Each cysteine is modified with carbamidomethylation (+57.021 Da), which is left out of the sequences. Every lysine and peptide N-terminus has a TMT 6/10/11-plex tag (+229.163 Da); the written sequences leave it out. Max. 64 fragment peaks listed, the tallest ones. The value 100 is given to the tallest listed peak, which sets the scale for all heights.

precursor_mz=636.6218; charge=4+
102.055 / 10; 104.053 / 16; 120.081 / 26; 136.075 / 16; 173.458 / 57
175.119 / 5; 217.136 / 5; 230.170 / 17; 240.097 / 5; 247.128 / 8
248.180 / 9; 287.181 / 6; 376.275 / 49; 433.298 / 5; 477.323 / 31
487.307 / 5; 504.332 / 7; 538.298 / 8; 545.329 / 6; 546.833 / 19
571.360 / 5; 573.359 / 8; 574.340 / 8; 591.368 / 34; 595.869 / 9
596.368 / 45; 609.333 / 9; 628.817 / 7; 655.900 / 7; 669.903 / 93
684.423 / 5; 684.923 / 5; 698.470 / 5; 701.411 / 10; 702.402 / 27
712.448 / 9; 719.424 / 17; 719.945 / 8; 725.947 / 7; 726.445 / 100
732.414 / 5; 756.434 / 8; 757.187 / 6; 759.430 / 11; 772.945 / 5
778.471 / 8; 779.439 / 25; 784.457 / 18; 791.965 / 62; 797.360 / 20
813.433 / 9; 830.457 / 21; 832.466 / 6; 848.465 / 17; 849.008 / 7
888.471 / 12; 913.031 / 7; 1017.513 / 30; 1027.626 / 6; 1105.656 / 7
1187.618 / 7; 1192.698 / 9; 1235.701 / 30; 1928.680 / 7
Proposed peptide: FNKPFVFLMIEQNTK, 99%
Chemical formula: C112[13C]12H194N23[15N]3O28S; Error: -0.4 ppm; Share of listed intensity explained: 58%; Bonds covered: 10 of 14; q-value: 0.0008; Protein match: Alpha-1-antitrypsin (SERPINA1, P01009); Residues: 390-404; Species: Homo sapiens; Order taken from the database: F1-F5
Labelled peaks: E immonium = 102.055 | M immonium = 104.053 | F immonium = 120.081 | intact tag = 230.170 | y3-H2O²⁺ = 287.181 | y1 = 376.275 | y2 = 477.323 | b5²⁺ = 546.833 | y3-H2O = 573.359 | y3-NH3 = 574.340 | y3 = 591.368 | b6²⁺ = 596.368 | b7²⁺ = 669.903 | y4-H2O = 701.411 | y4-NH3 = 702.402 | y4 = 719.424 | b8²⁺ = 726.445 | b9²⁺ = 791.965 | y5-H2O = 830.457 | y5 = 848.465 | b11²⁺ = 913.031

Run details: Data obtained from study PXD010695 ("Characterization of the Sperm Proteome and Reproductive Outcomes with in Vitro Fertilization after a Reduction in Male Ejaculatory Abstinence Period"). The sample was taken from Homo sapiens. Recorded for this sample: material: sperm from semen; clinical group: normal. Proteins were digested with trypsin. Instrument: Orbitrap Fusion; fragmentation: HCD.